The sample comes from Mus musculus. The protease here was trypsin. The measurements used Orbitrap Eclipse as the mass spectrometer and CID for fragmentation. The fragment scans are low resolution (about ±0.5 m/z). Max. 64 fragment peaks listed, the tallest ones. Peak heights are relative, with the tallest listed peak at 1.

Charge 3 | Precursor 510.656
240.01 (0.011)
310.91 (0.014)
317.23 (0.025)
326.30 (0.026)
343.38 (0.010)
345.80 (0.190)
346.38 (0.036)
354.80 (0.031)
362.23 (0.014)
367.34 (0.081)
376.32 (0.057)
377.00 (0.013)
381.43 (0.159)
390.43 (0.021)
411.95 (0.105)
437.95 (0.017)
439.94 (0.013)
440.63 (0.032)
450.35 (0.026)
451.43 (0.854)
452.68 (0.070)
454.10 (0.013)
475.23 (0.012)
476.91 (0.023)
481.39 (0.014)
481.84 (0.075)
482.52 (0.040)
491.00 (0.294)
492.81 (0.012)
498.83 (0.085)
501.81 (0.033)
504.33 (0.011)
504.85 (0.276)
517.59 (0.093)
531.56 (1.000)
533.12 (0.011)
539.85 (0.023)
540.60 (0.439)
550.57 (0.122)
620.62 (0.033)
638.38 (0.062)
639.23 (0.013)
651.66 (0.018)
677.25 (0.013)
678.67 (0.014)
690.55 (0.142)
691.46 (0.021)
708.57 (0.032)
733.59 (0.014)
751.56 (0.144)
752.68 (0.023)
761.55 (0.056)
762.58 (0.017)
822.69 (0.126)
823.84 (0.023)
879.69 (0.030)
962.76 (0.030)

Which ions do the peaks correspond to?
326.30 [y3(2+)] | 345.80 [y4-H2O(2+)] | 354.80 [y4(2+)] | 367.34 [b4-H2O(2+)] | 381.43 [y5-H2O(2+)] | 390.43 [y5(2+)] | 411.95 [b5(2+)] | 440.63 [b6(2+)] | 451.43 [y1] | 504.85 [p-H2O(3+)] | 531.56 [b8-H2O(2+)] | 540.60 [b8(2+)] | 550.57 [y2] | 638.38 [b3] | 639.23 [b3 iso1] | 690.55 [y4-H2O] | 691.46 [y4-H2O iso1] | 708.57 [y4] | 751.56 [b4] | 752.68 [b4 iso1] | 761.55 [y5-H2O] | 762.58 [y5-H2O iso1] | 822.69 [b5] | 823.84 [b5 iso1] | 879.69 [b6]

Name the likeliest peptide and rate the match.
(+304.21)-VFSIAGTVK(+304.21)
Confidence in the match: 99%

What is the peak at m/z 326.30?
The signal at m/z 326.30 corresponds to y3(2+), namely the last 3 residues (TVK), charge 2+.

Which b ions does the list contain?
b3, b4, b5, b6 and b8.